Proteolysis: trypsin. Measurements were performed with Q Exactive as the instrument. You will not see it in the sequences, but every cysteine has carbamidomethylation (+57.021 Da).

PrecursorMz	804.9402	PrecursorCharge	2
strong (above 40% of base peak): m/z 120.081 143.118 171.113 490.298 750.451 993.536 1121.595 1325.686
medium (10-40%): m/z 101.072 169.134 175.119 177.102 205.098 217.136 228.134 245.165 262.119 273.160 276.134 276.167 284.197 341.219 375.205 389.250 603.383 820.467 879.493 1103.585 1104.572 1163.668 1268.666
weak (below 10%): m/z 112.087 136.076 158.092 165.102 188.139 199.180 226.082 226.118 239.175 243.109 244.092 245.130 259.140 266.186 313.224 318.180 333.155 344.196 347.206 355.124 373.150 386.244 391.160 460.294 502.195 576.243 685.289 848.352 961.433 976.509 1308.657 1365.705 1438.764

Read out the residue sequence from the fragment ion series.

The precursor has m/z 804.9402 and charge 2+, which gives a neutral mass of 1607.866 Da.

y series, read from the C-terminus, beginning at water plus a proton (19.018):
y1 175.119: +156.101 = R
y2 276.167: +101.048 = T
y3 389.250: +113.083 = L/I
y4 490.298: +101.048 = T
y5 603.383: +113.085 = L/I
y6 750.451: +147.068 = F
y7 879.493: +129.042 = E
y8 993.536: +114.043 = N
y9 1121.595: +128.059 = Q
y10 1268.666: +147.071 = F
y11 1325.686: +57.020 = G
y12 1438.764: +113.078 = L/I
From the final y ion to the full peptide (MH+): 170.11 = a mass that would fit A + V, or G + L/I

Beginning at a proton (1.007), read the b ions from the N-terminus:
b2 171.113: +170.106 = a mass that would fit A + V, or G + L/I
b3 284.197: +113.084 = L/I
b4 341.219: +57.022 = G

These steps get as far as <gap 170.106>LGFQNEFLTLTR, leaving the gaps open. Any L could be I.

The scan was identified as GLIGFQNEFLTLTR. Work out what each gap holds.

170.106 = GL (calculated 170.106)
Whole peptide: calculated 1607.867 Da, measured 1607.866.

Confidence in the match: secure, 99%
Fragment assignments: 175.119 -> y1 +R | 276.167 -> y2 +T | 389.250 -> y3 +L | 490.298 -> y4 +T | 603.383 -> y5 +L | 750.451 -> y6 +F | 879.493 -> y7 +E | 993.536 -> y8 +N | 1121.595 -> y9 +Q | 1268.666 -> y10 +F | 1325.686 -> y11 +G | 1438.764 -> y12 +I | 171.113 -> b2 +GL | 284.197 -> b3 +I | 341.219 -> b4 +G | 158.092 -> y1-NH3 | 259.140 -> y2-NH3 | 976.509 -> y8-NH3 | 1103.585 -> y9-H2O | 1104.572 -> y9-NH3 | 1308.657 -> y11-NH3 | 266.186 -> b3-H2O | 143.118 -> a2 | 313.224 -> a4 | 177.102 -> GF-CO internal | 205.098 -> GF internal | 226.082 -> NE-H2O internal | 243.109 -> QN internal | 244.092 -> NE internal | 276.134 -> FQ internal | 318.180 -> IGF internal | 333.155 -> GFQ internal | 373.150 -> NEF-H2O internal | 391.160 -> NEF internal | 101.072 -> immonium Q | 112.087 -> immonium R-NH3 | 120.081 -> immonium F